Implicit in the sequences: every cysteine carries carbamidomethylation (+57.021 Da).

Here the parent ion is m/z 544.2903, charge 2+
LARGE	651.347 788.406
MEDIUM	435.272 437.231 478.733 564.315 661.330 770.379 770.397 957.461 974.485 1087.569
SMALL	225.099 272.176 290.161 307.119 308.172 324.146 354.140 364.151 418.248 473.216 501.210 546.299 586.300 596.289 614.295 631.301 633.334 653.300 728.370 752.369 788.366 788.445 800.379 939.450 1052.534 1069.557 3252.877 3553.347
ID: LWHSEFIR
Est. probability: 99%
Molecular formula: C52H74N14O12 | Calculated monoisotopic mass: 1086.5611 Da | Precursor mass error: +4.6 ppm | Explained intensity: 86% | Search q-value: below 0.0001 | Precursor neutral mass: 1086.566 Da
Annotated peaks:
225.099: internal-HS
272.176: a2
324.146: internal-WH
354.140: internal-HSE
364.151: internal-SEF
418.248: y3-NH3
435.272: y3
437.231: b3
501.210: internal-HSEF
546.299: y4-H2O
564.315: y4
633.334: y5-H2O
651.347: y5
653.300: b5
770.397: y6-H2O
788.406: y6
800.379: b6
957.461: y7-NH3
974.485: y7
1087.569: parent

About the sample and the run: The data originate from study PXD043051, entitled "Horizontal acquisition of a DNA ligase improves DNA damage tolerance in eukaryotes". The sample was taken from Adineta vaga. The sample: material: whole animal soluble protein extract. Cleaved with trypsin. Acquired on timsTOF Pro.